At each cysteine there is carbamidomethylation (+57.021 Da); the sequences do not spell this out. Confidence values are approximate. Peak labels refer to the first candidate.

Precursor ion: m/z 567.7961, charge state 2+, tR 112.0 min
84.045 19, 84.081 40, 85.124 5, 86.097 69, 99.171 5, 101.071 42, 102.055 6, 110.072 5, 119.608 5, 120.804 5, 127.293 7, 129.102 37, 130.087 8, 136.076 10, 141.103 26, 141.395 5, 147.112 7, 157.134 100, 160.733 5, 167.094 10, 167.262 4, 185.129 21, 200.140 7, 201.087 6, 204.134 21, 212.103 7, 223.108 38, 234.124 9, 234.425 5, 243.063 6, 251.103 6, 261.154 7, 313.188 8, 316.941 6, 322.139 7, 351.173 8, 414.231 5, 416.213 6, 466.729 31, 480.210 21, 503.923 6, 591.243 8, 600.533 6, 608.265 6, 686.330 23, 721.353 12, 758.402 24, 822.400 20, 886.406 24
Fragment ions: y1+ +K at 147.112, y2+ +G at 204.134, y3+ +M[Oxidation] at 351.173, y4+ +E at 480.210, y5+ +Q at 608.265, y6+ +I at 721.353, y7+ +T at 822.400, b2+ +AI at 185.129, b3+ +Q at 313.188, b4+ +T at 414.231, y1-H2O+ at 129.102, y1-NH3+ at 130.087, y4-CH4SO+ at 416.213, y5-NH3+ at 591.243, y7-CH4SO+ at 758.402, y8-H2O++ at 466.729, a2+ at 157.134, immonium E-H2O at 84.045, immonium K-NH3 at 84.081, immonium L/I at 86.097, immonium Q at 101.071, immonium E at 102.055
Proposed sequence: AIQTIQEM[Oxidation]GK - near certain
Molecular formula: C47H83N13O17S | Theoretical neutral mass: 1133.5751 Da | Bond coverage: 8 of 9 | Residues the ladder does not order: A1-I2

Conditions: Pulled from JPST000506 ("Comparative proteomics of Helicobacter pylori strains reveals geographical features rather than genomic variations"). The sample: organism: Helicobacter pylori. Proteolysis was carried out with trypsin.